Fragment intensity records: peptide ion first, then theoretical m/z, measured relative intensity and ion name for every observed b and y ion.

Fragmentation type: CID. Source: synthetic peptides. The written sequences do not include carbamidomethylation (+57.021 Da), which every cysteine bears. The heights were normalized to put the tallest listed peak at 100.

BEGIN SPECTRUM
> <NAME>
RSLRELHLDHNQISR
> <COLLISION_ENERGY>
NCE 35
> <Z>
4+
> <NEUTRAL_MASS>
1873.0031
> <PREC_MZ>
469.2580
#mz,rel_int,Annotation
171.780,1,b4+++
175.119,6,y1
188.121,1,y3++
244.140,3,b2
252.137,4,y6+++
252.150,4,y4++
252.489,4,b6+++
257.166,4,b4++
262.151,21,y2
290.479,1,y7+++
298.175,1,b7+++
309.172,9,y5++
321.688,8,b5++
328.174,1,y8+++
357.224,3,b3
373.860,1,y9+++
374.212,28,b9+++
375.235,55,y3
377.701,32,y6++
378.230,19,b6++
419.899,69,b10+++
435.215,5,y7++
446.759,17,b7++
454.569,12,y11+++
491.757,22,y8++
500.599,2,b12+++
503.294,50,y4
503.301,50,b8++
506.603,3,y12+++
513.326,6,b4
560.815,100,b9++
567.304,1,b14+++
573.308,6,y14+++
617.337,45,y5
629.344,73,b10++
642.368,1,b5
681.350,2,y11++
686.366,10,b11++
750.395,2,b12++
754.395,6,y6
755.452,2,b6
759.400,1,y12++
806.937,1,b13++
815.942,1,y13++
850.453,1,b14++
859.458,1,y14++
869.422,1,y7
892.511,1,b7
982.506,1,y8
1005.595,1,b8
1119.565,1,y9
1120.622,1,b9
END SPECTRUM

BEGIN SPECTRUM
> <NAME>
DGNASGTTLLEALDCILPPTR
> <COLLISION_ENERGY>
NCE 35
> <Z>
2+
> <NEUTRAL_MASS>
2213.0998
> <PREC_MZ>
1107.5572
#mz,rel_int,Annotation
373.219,1,y3
470.272,88,y4
502.189,1,b6
583.356,19,y5
603.237,1,b7
642.834,3,y11++
696.440,2,y6
704.285,1,b8
755.919,2,y13++
817.369,3,b9
856.471,10,y7
856.966,2,y15++
885.477,2,y16++
928.993,5,y17++
930.453,1,b10
971.498,20,y8
1021.533,3,y19++
1050.044,3,y20++
1059.495,3,b11
1084.582,17,y9
1130.532,5,b12
1155.619,5,y10
1243.616,10,b13
1284.662,11,y11
1358.643,11,b14
1518.674,1,b15
1631.758,10,b16
1744.842,100,b17
1856.979,1,y17
1928.016,1,y18
END SPECTRUM

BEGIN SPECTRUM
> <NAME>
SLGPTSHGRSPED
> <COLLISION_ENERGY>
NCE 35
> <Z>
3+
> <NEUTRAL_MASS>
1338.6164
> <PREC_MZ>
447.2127
#mz,rel_int,Annotation
134.045,1,y1
201.123,7,b2
258.145,1,b3
263.087,1,y2
340.672,1,b7++
355.198,1,b4
360.140,1,y3
369.182,1,b8++
399.180,1,y7++
442.696,1,y8++
447.172,1,y4
447.233,1,b9++
456.245,1,b5
490.749,1,b10++
493.220,1,y9++
539.275,1,b11++
541.747,5,y10++
570.257,100,y11++
603.797,1,b12++
626.799,1,y12++
660.295,1,y6
680.336,1,b7
737.358,1,b8
797.354,1,y7
884.386,1,y8
END SPECTRUM

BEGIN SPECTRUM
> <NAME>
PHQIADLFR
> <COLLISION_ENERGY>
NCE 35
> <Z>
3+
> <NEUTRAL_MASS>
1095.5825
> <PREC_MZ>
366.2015
#mz,rel_int,Annotation
161.597,1,y2++
175.119,2,y1
182.092,1,b3++
218.139,8,y3++
235.119,10,b2
238.634,19,b4++
274.153,79,b5++
275.653,14,y4++
311.171,12,y5++
322.187,41,y2
331.666,41,b6++
363.178,1,b3
388.208,12,b7++
431.743,1,y7++
435.271,25,y3
461.743,1,b8++
476.262,42,b4
500.272,1,y8++
547.299,11,b5
550.298,100,y4
621.336,18,y5
662.326,11,b6
775.410,1,b7
862.478,1,y7
END SPECTRUM

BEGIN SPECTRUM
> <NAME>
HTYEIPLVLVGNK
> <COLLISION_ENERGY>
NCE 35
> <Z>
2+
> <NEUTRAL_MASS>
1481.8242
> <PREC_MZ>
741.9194
#mz,rel_int,Annotation
239.114,16,b2
261.156,2,y2
315.203,1,y6++
318.177,11,y3
371.182,1,b6++
402.177,3,b3
417.246,10,y4
420.271,1,y8++
427.724,1,b7++
476.813,1,y9++
477.258,4,b8++
530.330,15,y5
531.220,17,b4
533.800,3,b9++
541.334,1,y10++
583.334,1,b10++
611.845,1,b11++
622.866,1,y11++
629.398,5,y6
644.304,40,b5
668.867,1,b12++
673.390,1,y12++
742.482,1,y7
839.535,100,y8
854.441,5,b7
952.619,26,y9
953.509,22,b8
1066.593,12,b9
1081.662,28,y10
1165.662,17,b10
1222.683,3,b11
1244.725,96,y11
1336.726,3,b12
1345.773,29,y12
END SPECTRUM

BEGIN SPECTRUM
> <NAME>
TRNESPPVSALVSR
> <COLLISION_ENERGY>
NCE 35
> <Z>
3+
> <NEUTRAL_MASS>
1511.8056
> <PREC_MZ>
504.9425
#mz,rel_int,Annotation
175.119,3,y1
181.113,1,y3++
237.655,1,y4++
251.124,1,b4++
258.156,1,b2
262.151,11,y2
273.174,1,y5++
294.640,5,b5++
316.690,9,y6++
343.167,15,b6++
361.219,37,y3
366.224,1,y7++
372.199,3,b3
391.693,11,b7++
414.751,4,y8++
441.227,37,b8++
463.277,39,y9++
474.303,34,y4
484.743,25,b9++
501.242,1,b4
520.262,41,b10++
545.341,13,y5
571.314,4,y11++
576.804,29,b11++
588.274,35,b5
626.338,20,b12++
628.336,1,y12++
632.373,38,y6
669.854,12,b13++
685.326,2,b6
706.386,100,y13++
731.441,6,y7
782.379,1,b7
828.494,11,y8
881.448,7,b8
925.547,1,y9
968.480,1,b9
1012.579,1,y10
1039.517,2,b10
1141.621,1,y11
1152.601,1,b11
END SPECTRUM

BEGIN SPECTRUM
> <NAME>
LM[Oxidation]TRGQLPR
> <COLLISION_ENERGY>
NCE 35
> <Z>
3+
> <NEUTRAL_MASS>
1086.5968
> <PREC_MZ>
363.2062
#mz,rel_int,Annotation
136.589,1,y2++
175.119,1,y1
193.132,1,y3++
257.161,1,y4++
259.641,1,b4++
261.127,6,b2
272.172,6,y2
285.672,1,y5++
288.152,1,b5++
352.181,2,b6++
363.722,1,y6++
385.256,3,y3
408.723,2,b7++
414.246,100,y7++
487.764,73,y8++
513.314,1,y4
518.276,1,b4
570.336,1,y5
575.297,1,b5
703.356,1,b6
726.437,1,y6
816.440,1,b7
827.485,1,y7
END SPECTRUM

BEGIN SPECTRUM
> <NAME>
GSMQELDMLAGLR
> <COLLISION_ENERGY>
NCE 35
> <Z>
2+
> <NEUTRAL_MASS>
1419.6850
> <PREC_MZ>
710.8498
#mz,rel_int,Annotation
276.101,1,b3
288.203,4,y2
345.224,46,y3
388.210,1,y7++
404.160,4,b4
416.262,58,y4
509.273,1,y9++
529.346,25,y5
533.202,12,b5
573.303,9,y10++
638.823,25,y11++
646.286,21,b6
660.386,24,y6
682.339,100,y12++
761.313,12,b7
775.413,55,y7
888.497,42,y8
892.354,15,b8
1005.438,38,b9
1017.540,32,y9
1076.475,50,b10
1133.497,8,b11
1145.598,8,y10
1246.581,27,b12
1276.639,1,y11
END SPECTRUM

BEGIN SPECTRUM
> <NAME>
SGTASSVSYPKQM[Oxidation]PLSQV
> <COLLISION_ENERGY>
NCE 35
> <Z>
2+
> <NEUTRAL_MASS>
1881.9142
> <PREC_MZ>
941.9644
#mz,rel_int,Annotation
317.146,1,b4
333.177,3,y3
404.178,1,b5
446.261,1,y4
491.210,1,b6
522.281,1,y9++
533.264,1,b11++
543.314,25,y5
590.278,6,b7
597.293,1,b12++
603.813,1,y10++
647.329,1,y11++
677.310,5,b8
690.349,6,y6
719.338,1,b14++
740.379,2,y13++
775.880,11,b15++
783.895,3,y14++
818.408,3,y7
819.396,13,b16++
819.414,13,y15++
840.373,15,b9
869.938,5,y16++
883.425,26,b17++
898.448,3,y17++
937.426,1,b10
946.503,1,y8
1043.555,100,y9
1065.521,1,b11
1193.580,7,b12
1206.619,24,y10
1293.651,40,y11
1340.615,31,b13
1392.719,5,y12
1437.668,1,b14
1479.751,4,y13
1550.752,12,b15
1566.783,1,y14
1637.784,8,b16
1637.820,8,y15
1738.868,1,y16
END SPECTRUM

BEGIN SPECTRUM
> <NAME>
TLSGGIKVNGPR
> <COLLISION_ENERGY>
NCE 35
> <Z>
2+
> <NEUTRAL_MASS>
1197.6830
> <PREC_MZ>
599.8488
#mz,rel_int,Annotation
175.119,1,y1
215.139,4,b2
272.172,3,y2
302.171,3,b3
329.193,4,y3
329.200,4,b7++
335.703,2,y6++
359.193,1,b4
392.245,1,y7++
416.214,3,b5
420.756,3,y8++
443.236,12,y4
449.267,12,y9++
464.267,1,b10++
492.783,100,y10++
512.793,3,b11++
529.298,5,b6
542.305,20,y5
549.325,12,y11++
657.393,2,b7
670.399,27,y6
756.461,7,b8
783.484,5,y7
840.505,6,y8
870.504,2,b9
897.526,10,y9
927.526,1,b10
984.559,31,y10
1024.579,1,b11
1097.643,1,y11
END SPECTRUM

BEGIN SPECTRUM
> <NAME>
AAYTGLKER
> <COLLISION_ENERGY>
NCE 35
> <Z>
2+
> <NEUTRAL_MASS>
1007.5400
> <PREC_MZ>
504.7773
#mz,rel_int,Annotation
143.081,1,b2
175.119,5,y1
273.174,1,y4++
301.685,3,y5++
304.162,7,y2
306.145,5,b3
352.208,21,y6++
353.200,1,b7++
407.193,8,b4
432.257,14,y3
433.740,100,y7++
464.214,2,b5
469.259,22,y8++
545.341,10,y4
577.298,3,b6
602.362,52,y5
703.410,45,y6
705.393,2,b7
834.436,7,b8
866.473,18,y7
937.510,1,y8
END SPECTRUM

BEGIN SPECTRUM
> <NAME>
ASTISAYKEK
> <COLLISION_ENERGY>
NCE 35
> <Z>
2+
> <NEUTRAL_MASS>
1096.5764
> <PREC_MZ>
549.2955
#mz,rel_int,Annotation
159.076,1,b2
260.124,6,b3
276.155,4,y2
319.679,1,y5++
363.195,3,y6++
373.208,7,b4
404.250,9,y3
411.721,2,b8++
419.737,9,y7++
460.240,9,b5
470.261,52,y8++
476.243,5,b9++
513.777,27,y9++
531.277,93,b6
567.314,17,y4
638.351,30,y5
694.341,4,b7
725.383,100,y6
822.436,3,b8
838.467,28,y7
939.515,8,y8
951.478,22,b9
1026.547,1,y9
END SPECTRUM

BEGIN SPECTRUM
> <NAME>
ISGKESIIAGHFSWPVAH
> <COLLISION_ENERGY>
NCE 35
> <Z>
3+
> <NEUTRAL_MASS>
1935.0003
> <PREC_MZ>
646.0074
#mz,rel_int,Annotation
201.123,4,b2
212.121,1,y4++
227.114,16,y2
258.145,1,b3
305.161,1,y5++
326.182,3,y3
358.203,2,b7++
386.240,6,b4
414.745,2,b8++
422.211,3,y7++
423.235,30,y4
450.263,2,b9++
490.741,26,y8++
515.282,21,b5
519.251,13,y9++
547.304,46,b11++
554.770,13,y10++
602.314,19,b6
609.314,17,y5
611.312,41,y11++
620.838,30,b12++
664.354,11,b13++
667.854,6,y12++
696.346,39,y6
711.370,20,y13++
715.398,13,b7
757.394,34,b14++
775.891,37,y14++
805.920,5,b15++
828.483,11,b8
839.939,4,y15++
843.415,47,y7
855.454,49,b16++
868.449,48,y16++
890.973,100,b17++
899.520,13,b9
911.965,28,y17++
956.541,15,b10
980.474,6,y8
1037.495,6,y9
1093.600,2,b11
1108.532,4,y10
1221.616,2,y11
1240.668,1,b12
1327.700,1,b13
1334.700,1,y12
1421.732,1,y13
1513.780,2,b14
1678.870,1,y15
END SPECTRUM

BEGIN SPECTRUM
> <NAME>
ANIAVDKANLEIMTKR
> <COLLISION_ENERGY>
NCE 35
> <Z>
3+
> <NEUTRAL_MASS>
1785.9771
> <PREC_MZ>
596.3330
#mz,rel_int,Annotation
175.119,8,y1
186.087,13,b2
268.155,2,y4++
299.171,12,b3
303.214,8,y2
324.697,6,y5++
370.208,9,b4
389.218,2,y6++
392.222,5,b8++
404.262,17,y3
445.760,6,y7++
449.243,6,b9++
469.277,16,b5
502.781,23,y8++
505.785,24,b10++
535.302,48,y4
538.300,56,y9++
570.306,27,b11++
584.304,88,b6
602.348,9,y10++
626.848,5,b12++
648.386,36,y5
659.861,39,y11++
692.369,10,b13++
709.395,39,y12++
712.399,7,b7
742.893,9,b14++
744.914,100,y13++
777.429,16,y6
783.436,6,b8
801.456,52,y14++
858.477,5,y15++
890.513,5,y7
897.479,5,b9
1004.556,2,y8
1010.563,1,b10
1075.593,1,y9
1139.605,2,b11
1252.690,1,b12
1383.730,1,b13
1484.778,1,b14
END SPECTRUM